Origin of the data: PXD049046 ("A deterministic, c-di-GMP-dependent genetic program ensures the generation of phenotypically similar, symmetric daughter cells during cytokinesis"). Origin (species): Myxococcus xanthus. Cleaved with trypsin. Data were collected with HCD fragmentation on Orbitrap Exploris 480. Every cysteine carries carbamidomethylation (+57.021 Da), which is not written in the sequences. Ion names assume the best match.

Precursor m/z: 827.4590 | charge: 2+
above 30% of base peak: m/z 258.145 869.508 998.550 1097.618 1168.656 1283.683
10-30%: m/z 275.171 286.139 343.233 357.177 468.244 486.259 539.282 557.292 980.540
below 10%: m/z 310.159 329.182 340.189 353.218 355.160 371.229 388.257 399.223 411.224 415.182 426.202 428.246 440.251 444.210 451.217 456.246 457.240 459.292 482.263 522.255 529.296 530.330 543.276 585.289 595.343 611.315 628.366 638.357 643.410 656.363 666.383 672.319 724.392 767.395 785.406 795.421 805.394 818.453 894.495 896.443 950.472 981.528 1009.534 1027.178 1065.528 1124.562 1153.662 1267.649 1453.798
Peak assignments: y3 275.171, y4 388.257, y5 459.292, y6 530.330, y7 643.410, y9 869.508, y10 998.550, y11 1097.618, y12 1168.656, y13 1283.683, y15 1453.798, b3 258.145, b4 371.229, b5 486.259, b6 557.292, b7 656.363, b8 785.406, y10-H2O 980.540, y10-NH3 981.528, b4-H2O 353.218, b5-H2O 468.244, b6-H2O 539.282, b8-H2O 767.395, a4 343.233, a6 529.296, a7 628.366, parent-H2O++ 818.453, int GLD 286.139, int PEL 340.189, int GLDA 357.177, int LGLD 399.223, int PELA 411.224, int DAVE 415.182, int PELAA 482.263, int PELAAL 595.343
Candidates:
* SLGLDAVEPELAALAGK | 0.99
Formula: C73H124N18O25
Error: +3.0 ppm
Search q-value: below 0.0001
Source protein: non-specific serine/threonine protein kinase (pkn1, Q1D3L4)